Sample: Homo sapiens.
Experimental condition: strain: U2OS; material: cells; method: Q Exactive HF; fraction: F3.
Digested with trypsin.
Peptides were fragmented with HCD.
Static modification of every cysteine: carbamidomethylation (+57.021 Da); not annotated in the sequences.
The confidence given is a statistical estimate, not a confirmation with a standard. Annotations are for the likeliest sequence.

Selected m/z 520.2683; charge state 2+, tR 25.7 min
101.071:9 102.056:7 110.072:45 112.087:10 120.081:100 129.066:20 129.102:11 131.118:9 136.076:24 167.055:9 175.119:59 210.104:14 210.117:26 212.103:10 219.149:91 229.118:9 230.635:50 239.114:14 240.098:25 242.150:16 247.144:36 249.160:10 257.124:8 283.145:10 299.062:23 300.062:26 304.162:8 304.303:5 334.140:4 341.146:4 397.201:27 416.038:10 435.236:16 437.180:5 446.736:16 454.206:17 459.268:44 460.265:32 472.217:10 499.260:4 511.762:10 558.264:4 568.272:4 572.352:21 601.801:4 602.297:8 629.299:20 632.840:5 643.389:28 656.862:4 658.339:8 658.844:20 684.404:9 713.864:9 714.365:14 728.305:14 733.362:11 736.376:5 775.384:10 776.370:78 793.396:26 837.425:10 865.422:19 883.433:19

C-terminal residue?
R, arginine.

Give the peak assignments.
{"120.081": "immonium F", "219.149": "a2", "776.370": "y6-NH3", "175.119": "y1", "247.144": "b2", "460.265": "y3", "397.201": "y6^2", "793.396": "y6", "629.299": "y5-NH3", "865.422": "b7", "446.736": "y7^2", "837.425": "a7", "511.762": "parent-NH3^2", "775.384": "y6-H2O", "112.087": "immonium R-NH3", "472.217": "internal ADRE", "304.162": "y2", "102.056": "immonium E", "736.376": "b6", "334.140": "internal FAD", "558.264": "y4-NH3"}

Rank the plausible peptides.
FVFADRER, 98%

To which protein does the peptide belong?
Tribbles homolog 3 (TRIB3, Q96RU7), residues 188 to 195.

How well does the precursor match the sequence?
The error is -2.5 ppm, given a calculated m/z of 520.2696.

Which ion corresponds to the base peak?
Assignment for m/z 120.081: immonium F, i.e. the immonium ion of phenylalanine.

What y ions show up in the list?
y1, y2, y3, y6 and y7.